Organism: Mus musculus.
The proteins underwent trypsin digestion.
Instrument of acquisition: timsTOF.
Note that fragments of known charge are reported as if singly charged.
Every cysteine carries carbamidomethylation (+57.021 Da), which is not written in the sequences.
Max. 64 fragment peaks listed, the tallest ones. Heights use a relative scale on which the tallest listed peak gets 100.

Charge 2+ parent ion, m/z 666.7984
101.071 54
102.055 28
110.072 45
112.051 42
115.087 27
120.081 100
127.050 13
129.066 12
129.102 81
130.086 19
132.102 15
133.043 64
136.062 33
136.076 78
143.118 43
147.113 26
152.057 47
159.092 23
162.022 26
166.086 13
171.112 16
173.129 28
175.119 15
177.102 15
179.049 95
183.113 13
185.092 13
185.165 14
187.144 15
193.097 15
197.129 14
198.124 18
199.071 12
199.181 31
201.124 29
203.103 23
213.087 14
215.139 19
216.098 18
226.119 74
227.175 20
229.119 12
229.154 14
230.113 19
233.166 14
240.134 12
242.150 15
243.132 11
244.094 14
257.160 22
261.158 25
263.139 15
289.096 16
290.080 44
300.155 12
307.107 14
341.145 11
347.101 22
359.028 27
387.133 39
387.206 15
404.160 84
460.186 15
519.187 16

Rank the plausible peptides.
LLCEGLQDPQC [0.99]

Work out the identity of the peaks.
- 179.049: y1
- 307.107: y2
- 404.160: y3
- 519.187: y4
- 227.175: b2
- 387.206: b3
- 289.096: y2-H2O
- 290.080: y2-NH3
- 387.133: y3-NH3
- 199.181: a2
- 101.071: imm Q
- 102.055: imm E
- 133.043: imm C(cam)

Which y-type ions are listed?
y1, y2, y3 and y4.

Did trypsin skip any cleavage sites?
No site was missed.